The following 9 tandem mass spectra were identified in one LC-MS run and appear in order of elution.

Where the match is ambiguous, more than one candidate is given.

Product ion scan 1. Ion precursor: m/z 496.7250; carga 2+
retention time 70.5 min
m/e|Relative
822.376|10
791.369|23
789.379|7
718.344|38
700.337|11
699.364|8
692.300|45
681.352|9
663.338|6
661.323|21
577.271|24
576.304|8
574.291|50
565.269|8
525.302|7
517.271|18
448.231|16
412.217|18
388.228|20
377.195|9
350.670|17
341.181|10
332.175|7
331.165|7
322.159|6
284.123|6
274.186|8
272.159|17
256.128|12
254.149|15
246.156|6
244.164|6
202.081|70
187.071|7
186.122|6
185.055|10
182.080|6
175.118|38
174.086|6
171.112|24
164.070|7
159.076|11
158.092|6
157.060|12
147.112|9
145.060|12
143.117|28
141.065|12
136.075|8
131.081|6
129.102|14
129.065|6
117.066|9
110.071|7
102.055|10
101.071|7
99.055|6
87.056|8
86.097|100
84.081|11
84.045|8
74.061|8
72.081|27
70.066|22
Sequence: SNVDEAMAR
Confidence: 99%
Mass error: -3.9 ppm | Backbone bonds with an ion: 7 of 8
Matched peaks: V immonium (72.081), E-H2O immonium (84.045), N immonium (87.056), E immonium (102.055), y1-NH3 (158.092), a2 (174.086), y1 (175.118), b2-NH3 (185.055), b2 (202.081), y2 (246.156), b3-NH3 (284.123), y3 (377.195), y4 (448.231), y5 (577.271), y6 (692.300), y7 (791.369)

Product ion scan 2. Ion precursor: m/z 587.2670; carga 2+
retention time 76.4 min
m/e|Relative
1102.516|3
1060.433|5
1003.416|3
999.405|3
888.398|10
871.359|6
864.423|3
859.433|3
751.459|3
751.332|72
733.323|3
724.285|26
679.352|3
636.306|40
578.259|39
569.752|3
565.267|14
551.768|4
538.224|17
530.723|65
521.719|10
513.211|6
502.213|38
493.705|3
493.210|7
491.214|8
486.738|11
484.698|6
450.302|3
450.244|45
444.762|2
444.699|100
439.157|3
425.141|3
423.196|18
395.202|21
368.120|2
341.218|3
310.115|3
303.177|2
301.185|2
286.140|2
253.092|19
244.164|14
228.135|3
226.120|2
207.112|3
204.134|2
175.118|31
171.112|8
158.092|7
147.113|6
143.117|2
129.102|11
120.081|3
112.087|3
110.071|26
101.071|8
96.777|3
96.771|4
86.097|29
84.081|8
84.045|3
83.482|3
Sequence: LGDHDADFQR
Confidence: 99%
Mass error: -1.4 ppm | Backbone bonds with an ion: 9 of 9
Matched peaks: Q-NH3 immonium (84.045), L/I immonium (86.097), Q immonium (101.071), H immonium (110.071), R-NH3 immonium (112.087), F immonium (120.081), a2 (143.117), y1-NH3 (158.092), b2 (171.112), y1 (175.118), internal DH (253.092), b3 (286.140), y2 (303.177), internal GDH (310.115), internal DHD (368.120), a4 (395.202), b4 (423.196), internal GDHD (425.141), internal DHDA (439.157), y7(2+) (444.699), y3 (450.244), y8-H2O(2+) (493.210), y8-NH3(2+) (493.705), y8(2+) (502.213), y9-H2O(2+) (521.719), y9(2+) (530.723), b5 (538.224), y4 (565.267), precursor-H2O(2+) (578.259), y5 (636.306), b7 (724.285), y6-H2O (733.323), y6 (751.332), b8 (871.359), y7 (888.398), b9 (999.405), y8 (1003.416), y9 (1060.433)

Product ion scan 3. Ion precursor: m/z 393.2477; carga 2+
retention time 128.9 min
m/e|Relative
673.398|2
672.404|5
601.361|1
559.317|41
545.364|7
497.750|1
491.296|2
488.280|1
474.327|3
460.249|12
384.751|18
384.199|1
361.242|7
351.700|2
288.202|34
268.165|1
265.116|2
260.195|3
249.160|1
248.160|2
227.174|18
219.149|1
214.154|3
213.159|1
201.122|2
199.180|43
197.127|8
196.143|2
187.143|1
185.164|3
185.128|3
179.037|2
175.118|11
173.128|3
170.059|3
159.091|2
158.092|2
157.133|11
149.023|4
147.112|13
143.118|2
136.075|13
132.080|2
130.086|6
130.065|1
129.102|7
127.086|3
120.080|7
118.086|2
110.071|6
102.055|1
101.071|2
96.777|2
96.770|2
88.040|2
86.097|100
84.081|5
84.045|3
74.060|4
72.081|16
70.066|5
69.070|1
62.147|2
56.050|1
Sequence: LLVGDLR
Confidence: 85%
Close rivals: LLVGDIR (confidence 10%)
These differ only by I and L, which have the same mass.
Mass error: +0.2 ppm | Backbone bonds with an ion: 5 of 6
Matched peaks under the best match: V immonium (72.081), L/I immonium (86.097), D immonium (88.040), y1-NH3 (158.092), y1 (175.118), internal LV-CO (185.164), a2 (199.180), internal LV (213.159), b2 (227.174), y2 (288.202), y4 (460.249), y5 (559.317), y6 (672.404)

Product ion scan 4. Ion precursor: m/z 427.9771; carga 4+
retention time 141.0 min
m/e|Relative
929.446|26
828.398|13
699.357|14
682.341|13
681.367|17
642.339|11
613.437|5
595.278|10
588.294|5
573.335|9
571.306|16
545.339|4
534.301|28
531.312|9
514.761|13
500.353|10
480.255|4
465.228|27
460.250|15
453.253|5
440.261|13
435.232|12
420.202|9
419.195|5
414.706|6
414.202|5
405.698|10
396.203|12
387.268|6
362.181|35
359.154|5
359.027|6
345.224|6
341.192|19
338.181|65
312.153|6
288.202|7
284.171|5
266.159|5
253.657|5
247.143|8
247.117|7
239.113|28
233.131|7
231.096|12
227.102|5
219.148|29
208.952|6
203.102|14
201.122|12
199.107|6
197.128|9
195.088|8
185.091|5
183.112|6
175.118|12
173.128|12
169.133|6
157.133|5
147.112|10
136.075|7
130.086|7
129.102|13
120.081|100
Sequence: THVPVFVTEQMVGHK
Confidence: 99%
Mass error: +1.5 ppm | Backbone bonds with an ion: 13 of 14
Matched peaks: F immonium (120.081), y1-H2O (129.102), y1-NH3 (130.086), y1 (147.112), internal VP-CO (169.133), internal VT-CO (173.128), internal VT-H2O (183.112), internal GH (195.088), internal VP (197.128), internal VT (201.122), internal TE-CO (203.102), internal VF-CO (219.148), internal TE (231.096), b2 (239.113), internal VF (247.143), y2-H2O (266.159), y2 (284.171), b3 (338.181), y3 (341.192), internal TEQ (359.154), y7-H2O(2+) (405.698), y7(2+) (414.706), b4 (435.232), y4 (440.261), y8(2+) (465.228), y9(2+) (514.761), b5 (534.301), y5 (571.306), y10(2+) (588.294), b6 (681.367), y6 (699.357), y7 (828.398), y8 (929.446)

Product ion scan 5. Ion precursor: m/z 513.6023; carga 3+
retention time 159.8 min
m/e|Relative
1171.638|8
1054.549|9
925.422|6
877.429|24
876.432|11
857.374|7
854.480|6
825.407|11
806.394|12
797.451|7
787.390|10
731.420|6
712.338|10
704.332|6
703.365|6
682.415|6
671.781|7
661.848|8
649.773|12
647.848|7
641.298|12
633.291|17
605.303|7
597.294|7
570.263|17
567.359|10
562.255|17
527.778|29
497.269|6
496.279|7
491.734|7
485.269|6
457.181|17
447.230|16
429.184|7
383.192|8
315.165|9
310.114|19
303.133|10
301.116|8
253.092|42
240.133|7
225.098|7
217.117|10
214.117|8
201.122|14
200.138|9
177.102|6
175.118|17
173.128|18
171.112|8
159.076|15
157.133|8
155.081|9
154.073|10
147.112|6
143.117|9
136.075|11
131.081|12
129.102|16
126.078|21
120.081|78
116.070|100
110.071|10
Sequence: DHGFLATDVRPITP
Confidence: 99%
Mass error: -2.5 ppm | Backbone bonds with an ion: 10 of 13
Matched peaks: H immonium (110.071), y1 (116.070), F immonium (120.081), y2 (217.117), a2 (225.098), b2 (253.092), b3 (310.114), a4 (429.184), b4 (457.181), y9(2+) (485.269), b5 (570.263), b11(2+) (605.303), b6 (641.298), b12(2+) (661.848), y6 (682.415), b13-H2O(2+) (703.365), y7 (797.451), b8 (857.374)

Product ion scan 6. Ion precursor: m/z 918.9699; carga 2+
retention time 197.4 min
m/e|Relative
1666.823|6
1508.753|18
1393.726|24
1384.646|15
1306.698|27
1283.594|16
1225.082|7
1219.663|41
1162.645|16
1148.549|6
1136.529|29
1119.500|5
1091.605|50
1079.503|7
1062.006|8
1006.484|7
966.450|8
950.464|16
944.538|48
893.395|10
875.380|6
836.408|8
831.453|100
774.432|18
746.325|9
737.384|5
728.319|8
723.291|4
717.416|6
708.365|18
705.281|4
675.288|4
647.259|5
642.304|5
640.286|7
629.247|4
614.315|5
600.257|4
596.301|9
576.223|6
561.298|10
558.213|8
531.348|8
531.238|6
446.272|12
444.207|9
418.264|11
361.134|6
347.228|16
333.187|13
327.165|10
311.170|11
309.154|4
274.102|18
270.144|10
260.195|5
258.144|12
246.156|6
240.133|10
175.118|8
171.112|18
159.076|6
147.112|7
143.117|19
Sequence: AVSADSSGAFIGGGELASLK
Confidence: 99%
Mass error: -0.7 ppm | Backbone bonds with an ion: 17 of 19
Matched peaks: a2 (143.117), y1 (147.112), internal SA (159.076), b2 (171.112), b3-H2O (240.133), b3 (258.144), y2 (260.195), internal SAD (274.102), b4-H2O (311.170), y3 (347.228), internal SADS (361.134), y4 (418.264), b5 (444.207), b6 (531.238), y5 (531.348), b7-H2O (600.257), b8 (675.288), y7 (717.416), b9-H2O (728.319), b9 (746.325), y8 (774.432), y9 (831.453), b10-H2O (875.380), b10 (893.395), y10 (944.538), b11 (1006.484), y11 (1091.605), y12 (1162.645), y13 (1219.663), y14 (1306.698), y15 (1393.726), y16 (1508.753), y18 (1666.823)

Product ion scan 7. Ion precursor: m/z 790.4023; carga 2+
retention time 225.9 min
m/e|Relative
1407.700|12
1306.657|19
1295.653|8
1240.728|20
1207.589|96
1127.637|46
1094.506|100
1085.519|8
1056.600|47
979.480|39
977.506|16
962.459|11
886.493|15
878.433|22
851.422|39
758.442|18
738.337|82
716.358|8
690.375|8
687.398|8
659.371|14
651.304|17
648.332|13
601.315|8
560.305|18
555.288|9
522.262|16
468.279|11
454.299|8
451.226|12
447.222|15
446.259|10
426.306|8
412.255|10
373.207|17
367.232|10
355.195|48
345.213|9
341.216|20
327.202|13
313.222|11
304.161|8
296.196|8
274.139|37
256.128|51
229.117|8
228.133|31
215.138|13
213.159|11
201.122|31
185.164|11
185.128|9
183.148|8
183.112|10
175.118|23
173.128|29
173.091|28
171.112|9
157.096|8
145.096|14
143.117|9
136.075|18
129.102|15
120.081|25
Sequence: TATVLDQISEAFER
Confidence: 99%
Mass error: +0.7 ppm | Backbone bonds with an ion: 12 of 13
Matched peaks: F immonium (120.081), a2 (145.096), b2 (173.091), internal TV-CO (173.128), y1 (175.118), internal TV-H2O (183.112), internal VL-CO (185.164), internal TV (201.122), internal VL (213.159), internal LD (229.117), b3-H2O (256.128), b3 (274.139), y2 (304.161), a4 (345.213), b4-H2O (355.195), b4 (373.207), y3 (451.226), b5-H2O (468.279), y4 (522.262), b6 (601.315), y5 (651.304), y6 (738.337), y7 (851.422), y8-NH3 (962.459), y8 (979.480), y9 (1094.506), y10 (1207.589), y11 (1306.657), y12 (1407.700)

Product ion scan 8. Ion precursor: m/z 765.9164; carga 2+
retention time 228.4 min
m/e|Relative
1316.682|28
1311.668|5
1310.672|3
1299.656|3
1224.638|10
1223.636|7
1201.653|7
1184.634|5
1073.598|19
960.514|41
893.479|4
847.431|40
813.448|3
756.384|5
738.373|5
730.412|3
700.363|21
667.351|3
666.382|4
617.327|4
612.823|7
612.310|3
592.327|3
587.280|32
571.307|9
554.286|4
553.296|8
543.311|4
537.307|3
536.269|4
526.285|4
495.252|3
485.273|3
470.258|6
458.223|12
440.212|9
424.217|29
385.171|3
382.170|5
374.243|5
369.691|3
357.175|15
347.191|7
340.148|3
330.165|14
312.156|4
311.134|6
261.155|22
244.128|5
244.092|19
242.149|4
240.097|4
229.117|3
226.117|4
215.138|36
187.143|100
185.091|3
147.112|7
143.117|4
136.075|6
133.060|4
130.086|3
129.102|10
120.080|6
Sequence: TLDQLLFLYYNK
Confidence: 99%
Mass error: +3.4 ppm | Backbone bonds with an ion: 10 of 11
Matched peaks: F immonium (120.080), y1-H2O (129.102), y1-NH3 (130.086), Y immonium (136.075), y1 (147.112), a2 (187.143), b2 (215.138), internal LD (229.117), internal QL (242.149), internal DQ (244.092), y2-NH3 (244.128), y2 (261.155), b3-H2O (312.156), b3 (330.165), internal LDQ (357.175), internal LLF (374.243), y3 (424.217), b4-H2O (440.212), b4 (458.223), internal LDQL (470.258), y8(2+) (537.307), a5 (543.311), b5-H2O (553.296), b5 (571.307), y4 (587.280), b6-H2O (666.382), y5 (700.363), b7-H2O (813.448), y6 (847.431), y7 (960.514), y8 (1073.598), y9-NH3 (1184.634), y9 (1201.653), y10-NH3 (1299.656), y10 (1316.682)

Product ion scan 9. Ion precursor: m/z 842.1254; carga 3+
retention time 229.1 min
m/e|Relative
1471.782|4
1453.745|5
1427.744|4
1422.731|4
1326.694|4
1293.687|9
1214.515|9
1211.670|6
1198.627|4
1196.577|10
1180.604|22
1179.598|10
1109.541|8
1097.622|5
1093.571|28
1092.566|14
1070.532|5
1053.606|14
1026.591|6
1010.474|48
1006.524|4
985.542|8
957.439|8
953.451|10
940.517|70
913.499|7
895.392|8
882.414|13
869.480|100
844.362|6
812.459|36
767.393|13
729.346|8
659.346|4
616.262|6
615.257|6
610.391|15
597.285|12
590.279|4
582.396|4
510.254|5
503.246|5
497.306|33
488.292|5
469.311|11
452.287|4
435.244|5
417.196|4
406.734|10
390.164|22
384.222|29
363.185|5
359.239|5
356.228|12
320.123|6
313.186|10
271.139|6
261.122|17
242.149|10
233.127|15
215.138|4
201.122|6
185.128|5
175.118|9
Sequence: AGIAAIISTDIATDGTLAGPNLEALR
Confidence: 99%
Mass error: -0.0 ppm | Backbone bonds with an ion: 15 of 25
Matched peaks: y1 (175.118), internal IA (185.128), internal IS (201.122), internal TL (215.138), b3 (242.149), b4 (313.186), a5 (356.228), y3 (359.239), b5 (384.222), y7(2+) (406.734), internal ISTD (417.196), y8(2+) (435.244), a6 (469.311), b6 (497.306), a7 (582.396), b7 (610.391), y7 (812.459), y8 (869.480), b10 (913.499), y9 (940.517), y10 (1053.606), b12 (1097.622), y12 (1211.670), y13 (1326.694), y14 (1427.744), b16-H2O (1453.745)

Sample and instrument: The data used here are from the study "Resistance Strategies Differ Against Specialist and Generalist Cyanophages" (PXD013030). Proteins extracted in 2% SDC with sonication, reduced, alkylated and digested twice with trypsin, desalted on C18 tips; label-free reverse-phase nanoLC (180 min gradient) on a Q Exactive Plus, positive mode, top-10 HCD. Sample conditions: organism: Synechococcus; treatment: cyanophage infection. Proteolysis: trypsin. For these spectra the fragmentation method was HCD.